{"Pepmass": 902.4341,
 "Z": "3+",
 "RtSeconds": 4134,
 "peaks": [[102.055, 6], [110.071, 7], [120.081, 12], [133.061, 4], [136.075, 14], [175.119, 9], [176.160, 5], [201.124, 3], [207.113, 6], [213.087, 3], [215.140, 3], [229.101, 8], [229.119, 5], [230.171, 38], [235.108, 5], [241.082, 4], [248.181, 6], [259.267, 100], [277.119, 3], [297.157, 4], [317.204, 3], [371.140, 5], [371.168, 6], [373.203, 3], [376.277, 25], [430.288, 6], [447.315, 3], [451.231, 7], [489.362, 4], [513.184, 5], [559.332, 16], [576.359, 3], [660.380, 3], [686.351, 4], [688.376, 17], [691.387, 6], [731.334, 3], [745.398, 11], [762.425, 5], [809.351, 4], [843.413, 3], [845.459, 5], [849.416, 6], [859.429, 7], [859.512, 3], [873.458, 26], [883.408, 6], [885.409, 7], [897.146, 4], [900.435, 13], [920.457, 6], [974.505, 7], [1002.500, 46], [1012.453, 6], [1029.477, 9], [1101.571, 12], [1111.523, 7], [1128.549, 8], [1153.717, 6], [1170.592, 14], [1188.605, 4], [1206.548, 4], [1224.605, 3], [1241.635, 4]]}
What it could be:
* (tmt)-SLEEGQEVSFEIVEGNRGPQASN (very likely)
Chemical formula: C111[13C]4H182N31[15N]O43
Precursor mass error: -12.5 ppm
From protein: Cold shock protein CspD (cspD, P51777)
Position in protein: 40-62
Organism: Bacillus subtilis
Neutral mass: 2704.280 Da
Specificity: one end was not made by the enzyme
Residues the ladder does not order: F10-E11, N16-S22
What each peak is:
- y1, 133.061
- y8, 843.413
- y9, 900.435
- y10, 1029.477
- y11, 1128.549
- y12, 1241.635
- b1, 317.204
- b2, 430.288
- b3, 559.332
- b4, 688.376
- b5, 745.398
- b6, 873.458
- b7, 1002.500
- b8, 1101.571
- b9, 1188.605
- y9-NH3, 883.408
- y10-NH3, 1012.453
- y11-NH3, 1111.523
- y12-NH3, 1224.605
- b9-H2O, 1170.592
- a4, 660.380
- a6, 845.459
- a7, 974.505
- internal PQA, 297.157
- imm(E), 102.055
- imm(F), 120.081
- tag ion, 230.171

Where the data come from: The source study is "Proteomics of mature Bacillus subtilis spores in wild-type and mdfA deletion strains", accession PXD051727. The sample is from Bacillus subtilis PY79. Digestion of the proteins employed trypsin. Instrument: Orbitrap Fusion.